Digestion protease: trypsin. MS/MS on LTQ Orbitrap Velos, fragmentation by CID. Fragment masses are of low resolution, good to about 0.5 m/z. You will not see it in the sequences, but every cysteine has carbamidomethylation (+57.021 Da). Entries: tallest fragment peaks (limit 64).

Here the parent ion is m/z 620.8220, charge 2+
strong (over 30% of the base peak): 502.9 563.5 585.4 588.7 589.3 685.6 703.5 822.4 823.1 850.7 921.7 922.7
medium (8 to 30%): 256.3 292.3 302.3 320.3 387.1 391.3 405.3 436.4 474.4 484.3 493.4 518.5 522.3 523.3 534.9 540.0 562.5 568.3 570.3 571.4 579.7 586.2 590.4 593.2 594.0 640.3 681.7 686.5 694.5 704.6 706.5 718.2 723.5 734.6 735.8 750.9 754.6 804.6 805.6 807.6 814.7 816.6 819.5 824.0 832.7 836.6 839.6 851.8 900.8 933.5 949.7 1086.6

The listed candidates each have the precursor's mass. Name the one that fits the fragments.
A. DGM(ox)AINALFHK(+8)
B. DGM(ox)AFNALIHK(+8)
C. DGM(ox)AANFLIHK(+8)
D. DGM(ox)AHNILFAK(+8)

(B)
The matched b and y ions number 9 for A, 15 for B, 13 for C and 7 for D.

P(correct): 0.99
Peak labels: {"292.3": "y2", "302.3": "b3-H2O", "320.3": "b3", "391.3": "b4", "405.3": "y3", "518.5": "y4", "563.5": "y10++", "589.3": "y5", "590.4": "y5 13C", "703.5": "y6", "704.6": "y6 13C", "723.5": "b7", "819.5": "b8-NH3", "836.6": "b8", "850.7": "y7", "851.8": "y7 13C", "921.7": "y8", "922.7": "y8 13C", "949.7": "b9", "1086.6": "b10"}